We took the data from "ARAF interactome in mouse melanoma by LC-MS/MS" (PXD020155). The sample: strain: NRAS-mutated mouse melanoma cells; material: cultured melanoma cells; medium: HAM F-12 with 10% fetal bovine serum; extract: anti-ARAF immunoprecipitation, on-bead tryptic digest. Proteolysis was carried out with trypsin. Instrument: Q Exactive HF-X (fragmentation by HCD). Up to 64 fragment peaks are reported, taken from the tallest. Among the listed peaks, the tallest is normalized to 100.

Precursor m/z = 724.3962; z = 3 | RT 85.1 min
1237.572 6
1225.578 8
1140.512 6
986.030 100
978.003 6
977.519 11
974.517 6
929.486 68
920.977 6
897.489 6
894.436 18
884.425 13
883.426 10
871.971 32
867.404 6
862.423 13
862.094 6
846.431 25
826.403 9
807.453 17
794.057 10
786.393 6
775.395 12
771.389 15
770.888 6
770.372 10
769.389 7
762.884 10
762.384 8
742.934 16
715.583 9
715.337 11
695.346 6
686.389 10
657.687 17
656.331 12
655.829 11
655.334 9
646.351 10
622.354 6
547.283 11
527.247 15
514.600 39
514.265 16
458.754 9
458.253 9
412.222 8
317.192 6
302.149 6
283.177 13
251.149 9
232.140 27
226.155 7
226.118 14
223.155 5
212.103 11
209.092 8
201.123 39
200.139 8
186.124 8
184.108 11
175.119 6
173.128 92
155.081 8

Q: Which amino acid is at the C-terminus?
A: Arginine, R.

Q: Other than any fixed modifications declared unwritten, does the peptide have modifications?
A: No modification to report.

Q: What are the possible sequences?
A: SILDEELQRLKAEVTEAAR
Confidence: firm, 99%
Other candidates: none close

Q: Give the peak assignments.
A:
173.13 → a2
175.12 → y1
200.14 → KA internal
201.12 → b2
317.19 → y3
547.28 → y5
622.35 → y11++
646.35 → y6
657.69 → y17+++
686.39 → y12++
742.93 → y13++
775.40 → y7
807.45 → y14++
846.43 → y8
871.97 → y15++
920.98 → y16-NH3++
929.49 → y16++
974.52 → y9
977.52 → y17-NH3++
986.03 → y17++